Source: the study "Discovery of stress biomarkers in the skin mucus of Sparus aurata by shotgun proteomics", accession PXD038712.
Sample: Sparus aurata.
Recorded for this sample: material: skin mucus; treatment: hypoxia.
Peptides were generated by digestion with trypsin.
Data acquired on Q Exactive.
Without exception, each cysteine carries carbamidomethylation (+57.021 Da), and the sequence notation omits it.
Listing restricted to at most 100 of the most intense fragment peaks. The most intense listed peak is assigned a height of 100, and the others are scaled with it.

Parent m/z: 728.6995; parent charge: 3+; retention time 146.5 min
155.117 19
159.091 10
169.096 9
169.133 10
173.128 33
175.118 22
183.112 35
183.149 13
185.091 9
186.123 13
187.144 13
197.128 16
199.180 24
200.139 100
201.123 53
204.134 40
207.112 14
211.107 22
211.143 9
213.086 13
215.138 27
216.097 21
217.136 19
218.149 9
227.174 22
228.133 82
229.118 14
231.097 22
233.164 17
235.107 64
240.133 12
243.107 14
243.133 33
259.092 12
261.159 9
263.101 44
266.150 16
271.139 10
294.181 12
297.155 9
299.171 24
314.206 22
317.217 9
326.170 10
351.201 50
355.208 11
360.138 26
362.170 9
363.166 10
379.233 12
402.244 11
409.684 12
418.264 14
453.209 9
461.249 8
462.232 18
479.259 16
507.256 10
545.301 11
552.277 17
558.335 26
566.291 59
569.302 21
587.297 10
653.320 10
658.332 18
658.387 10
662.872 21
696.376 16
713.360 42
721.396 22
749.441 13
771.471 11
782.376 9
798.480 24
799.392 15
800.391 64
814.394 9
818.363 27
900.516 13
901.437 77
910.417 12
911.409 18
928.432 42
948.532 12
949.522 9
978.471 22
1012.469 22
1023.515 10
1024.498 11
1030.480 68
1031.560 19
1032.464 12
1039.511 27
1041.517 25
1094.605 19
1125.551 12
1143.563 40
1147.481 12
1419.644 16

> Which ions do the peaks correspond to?
200.139 = a2, 228.133 = b2, 901.437 = y8, 1030.480 = y9, 800.391 = y7, 235.107 = internal SF, 566.291 = y5, 351.201 = y3, 713.360 = y6, 928.432 = b9, 204.134 = y2, 1143.563 = y10, 243.133 = internal EI, 215.138 = internal EI-CO, 360.138 = internal TEE, 1041.517 = b10, 299.171 = b3, 199.180 = internal IL-CO, 1012.469 = y9-H2O, 211.107 = b2-NH3, 227.174 = internal IL, 231.097 = internal TE, 569.302 = b6, 216.097 = internal SQ, 462.232 = y4-NH3, 911.409 = b9-NH3, 552.277 = b6-NH3, 479.259 = y4, 799.392 = b8, 243.107 = internal ANG, 207.112 = internal SF-CO, 213.086 = internal TE-H2O, 186.123 = y2-H2O, 240.133 = y4²⁺, 1125.551 = y10-H2O, 910.417 = b9-H2O, 259.092 = internal EE, 1024.498 = b10-NH3, 1023.515 = b10-H2O, 271.139 = internal NGV, 653.320 = b7-NH3, 363.166 = internal FSQ, 453.209 = b5-NH3, 461.249 = y4-H2O

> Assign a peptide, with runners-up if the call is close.
NLANGVTEEILETSFSQFGK
Posterior probability: 0.99
Another precursor seems to contribute: TVLIMELINNVAK/2 at m/z 729.42, with 201.123 = b2, 218.149 = y2, 314.206 = b3, 317.217 = y3, 545.301 = y5, 658.387 = y6, 771.471 = y7, 900.516 = y8